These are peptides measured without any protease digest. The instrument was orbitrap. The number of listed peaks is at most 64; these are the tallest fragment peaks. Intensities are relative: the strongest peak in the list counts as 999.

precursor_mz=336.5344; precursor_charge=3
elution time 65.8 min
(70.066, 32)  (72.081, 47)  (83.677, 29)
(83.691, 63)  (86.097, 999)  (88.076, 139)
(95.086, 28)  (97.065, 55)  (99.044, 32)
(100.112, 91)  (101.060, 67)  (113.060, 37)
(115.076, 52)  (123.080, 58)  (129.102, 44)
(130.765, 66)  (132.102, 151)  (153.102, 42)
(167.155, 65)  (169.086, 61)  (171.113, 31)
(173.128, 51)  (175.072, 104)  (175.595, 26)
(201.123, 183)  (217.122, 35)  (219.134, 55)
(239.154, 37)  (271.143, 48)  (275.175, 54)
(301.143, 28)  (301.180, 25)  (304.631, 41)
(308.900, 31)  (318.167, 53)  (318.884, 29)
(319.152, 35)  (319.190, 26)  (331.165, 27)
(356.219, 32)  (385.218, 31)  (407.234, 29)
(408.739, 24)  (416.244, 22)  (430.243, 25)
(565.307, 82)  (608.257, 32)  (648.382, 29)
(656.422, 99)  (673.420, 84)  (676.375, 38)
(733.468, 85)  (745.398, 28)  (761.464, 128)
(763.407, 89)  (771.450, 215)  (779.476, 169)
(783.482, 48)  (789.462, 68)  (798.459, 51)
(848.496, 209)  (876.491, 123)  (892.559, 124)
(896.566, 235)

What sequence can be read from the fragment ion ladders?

Precursor at m/z 336.5344 and 3+, hence neutral mass 1006.581 Da.

y ions read from the C-terminal end; the starting point is water plus a proton (19.018):
y1 132.102: +113.084 = L/I
y2 219.134: +87.032 = S
y? 779.476: +560.342 = an unread stretch
y? 892.559: +113.083 = L/I
Spacing between the final y ion and MH+: 115.03 = D

The b series is read from the N-terminus and starts from a proton (1.007):
b? 385.218: +384.211 = an unread stretch
b? 676.375: +291.157 = maybe K + Y; order not shown
b? 789.462: +113.087 = L/I
b? 876.491: +87.029 = S
Mass difference, last b ion to MH+ minus H2O: 113.09 = L/I

Across the two ladders, b 385.218 to the complement of y 779.476: 156.10 = R

Sequence with mass gaps: DLR[291.157]LSL. Any L could be I.

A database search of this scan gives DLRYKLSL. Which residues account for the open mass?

291.157 Da is YK, whose residues add up to 291.158.
Its calculated mass is 1006.581 Da, and the precursor gives 1006.581.

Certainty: 99%
Peak identities:
86.097 → imm L/I
132.102 → y_1
201.123 → a_2
219.134 → y_2
385.218 → b_3
648.382 → a_5
676.375 → b_5
761.464 → y_6-H2O
771.450 → b_6-H2O
779.476 → y_6
789.462 → b_6
848.496 → a_7
876.491 → b_7
892.559 → y_7